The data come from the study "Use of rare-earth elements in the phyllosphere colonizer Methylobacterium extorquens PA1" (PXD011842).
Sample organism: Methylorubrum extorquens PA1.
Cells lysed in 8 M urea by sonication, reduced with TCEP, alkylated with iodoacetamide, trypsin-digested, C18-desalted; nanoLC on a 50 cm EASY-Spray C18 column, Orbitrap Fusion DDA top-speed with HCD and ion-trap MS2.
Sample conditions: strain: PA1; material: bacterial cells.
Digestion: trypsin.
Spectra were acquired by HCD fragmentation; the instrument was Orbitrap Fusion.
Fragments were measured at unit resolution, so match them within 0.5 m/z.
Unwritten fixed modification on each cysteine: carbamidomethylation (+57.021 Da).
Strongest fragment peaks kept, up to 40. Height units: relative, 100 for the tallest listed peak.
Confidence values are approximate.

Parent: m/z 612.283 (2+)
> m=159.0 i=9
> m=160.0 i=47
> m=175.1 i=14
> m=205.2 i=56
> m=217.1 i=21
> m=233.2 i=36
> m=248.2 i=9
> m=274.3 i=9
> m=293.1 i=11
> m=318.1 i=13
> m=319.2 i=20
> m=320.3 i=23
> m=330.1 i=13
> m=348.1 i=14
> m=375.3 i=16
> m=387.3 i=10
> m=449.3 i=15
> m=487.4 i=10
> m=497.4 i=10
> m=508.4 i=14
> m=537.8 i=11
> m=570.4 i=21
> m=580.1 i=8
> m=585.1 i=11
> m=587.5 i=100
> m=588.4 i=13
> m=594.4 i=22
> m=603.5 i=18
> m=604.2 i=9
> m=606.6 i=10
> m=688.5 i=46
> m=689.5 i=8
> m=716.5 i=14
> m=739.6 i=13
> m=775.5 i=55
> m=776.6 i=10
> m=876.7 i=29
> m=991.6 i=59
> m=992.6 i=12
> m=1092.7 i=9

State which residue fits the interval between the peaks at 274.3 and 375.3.
The residue mass of threonine (T) is 101.0, which matches the gap of 101.0.

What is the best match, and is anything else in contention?
MTDTSTPDTVR
Probability correct: 99%
Alternative assignments: none found

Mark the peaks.
175.1 = y1; 274.3 = y2; 375.3 = y3; 587.5 = y5; 688.5 = y6; 775.5 = y7; 876.7 = y8; 991.6 = y9; 1092.7 = y10; 233.2 = b2; 348.1 = b3; 449.3 = b4; 570.4 = y5-17; 330.1 = b3-18; 716.5 = b7-18; 205.2 = a2; 320.3 = a3; 603.5 = prec-18^2; 588.4 = y5 iso1; 689.5 = y6 iso1; 776.6 = y7 iso1; 992.6 = y9 iso1

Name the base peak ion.
mz=587.5; ion=y5; description=the last 5 residues (PDTVR), charge 1+